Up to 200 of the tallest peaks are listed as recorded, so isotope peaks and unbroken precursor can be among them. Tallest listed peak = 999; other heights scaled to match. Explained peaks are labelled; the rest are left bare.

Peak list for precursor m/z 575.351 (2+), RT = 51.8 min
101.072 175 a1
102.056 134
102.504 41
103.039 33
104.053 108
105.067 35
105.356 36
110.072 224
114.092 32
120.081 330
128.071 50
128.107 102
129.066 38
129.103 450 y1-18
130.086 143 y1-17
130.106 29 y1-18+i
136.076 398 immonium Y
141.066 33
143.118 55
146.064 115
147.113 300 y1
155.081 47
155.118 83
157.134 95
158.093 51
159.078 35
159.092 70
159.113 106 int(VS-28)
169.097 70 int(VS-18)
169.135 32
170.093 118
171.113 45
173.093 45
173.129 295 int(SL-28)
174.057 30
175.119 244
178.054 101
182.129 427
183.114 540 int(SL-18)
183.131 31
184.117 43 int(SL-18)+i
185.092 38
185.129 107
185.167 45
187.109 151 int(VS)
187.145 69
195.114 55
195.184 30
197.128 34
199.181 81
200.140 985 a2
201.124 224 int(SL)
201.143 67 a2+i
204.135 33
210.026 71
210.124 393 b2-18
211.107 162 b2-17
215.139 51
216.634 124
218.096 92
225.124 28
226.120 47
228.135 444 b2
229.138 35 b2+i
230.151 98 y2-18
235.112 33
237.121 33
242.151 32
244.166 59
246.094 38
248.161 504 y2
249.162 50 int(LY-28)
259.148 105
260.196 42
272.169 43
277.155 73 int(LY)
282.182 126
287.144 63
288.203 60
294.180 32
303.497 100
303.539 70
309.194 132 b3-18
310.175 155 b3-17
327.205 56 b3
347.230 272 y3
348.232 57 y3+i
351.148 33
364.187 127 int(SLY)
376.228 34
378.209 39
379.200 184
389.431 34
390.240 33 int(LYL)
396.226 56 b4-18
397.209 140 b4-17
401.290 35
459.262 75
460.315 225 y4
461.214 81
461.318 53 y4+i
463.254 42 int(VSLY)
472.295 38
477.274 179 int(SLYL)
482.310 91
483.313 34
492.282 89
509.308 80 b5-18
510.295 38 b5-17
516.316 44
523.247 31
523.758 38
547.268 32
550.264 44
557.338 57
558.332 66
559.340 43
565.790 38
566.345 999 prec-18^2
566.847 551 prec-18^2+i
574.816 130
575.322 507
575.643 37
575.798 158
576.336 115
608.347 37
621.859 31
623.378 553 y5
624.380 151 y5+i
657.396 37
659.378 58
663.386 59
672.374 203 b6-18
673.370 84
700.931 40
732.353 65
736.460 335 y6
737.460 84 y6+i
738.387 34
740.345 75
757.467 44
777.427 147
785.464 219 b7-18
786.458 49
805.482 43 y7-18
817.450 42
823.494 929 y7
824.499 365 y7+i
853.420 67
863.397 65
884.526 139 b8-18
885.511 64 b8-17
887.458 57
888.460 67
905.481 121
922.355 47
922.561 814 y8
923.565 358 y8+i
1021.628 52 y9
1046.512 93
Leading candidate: QVVSLYLVTK (65%); or QVVSLYIVTK (30%)
Mass alone cannot separate the I and L versions.
Neutral mass: 1148.687 Da

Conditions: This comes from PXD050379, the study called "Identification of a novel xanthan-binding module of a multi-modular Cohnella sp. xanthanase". Sample: Cohnella sp. Sample details: strain: 56 VKM B-36720; genome: JAZDQE000000000; material: culture supernatant (secretome); extract: in-gel tryptic digest. The digesting enzyme was trypsin. The instrument in this experiment was Q Exactive HF; ions were fragmented by HCD.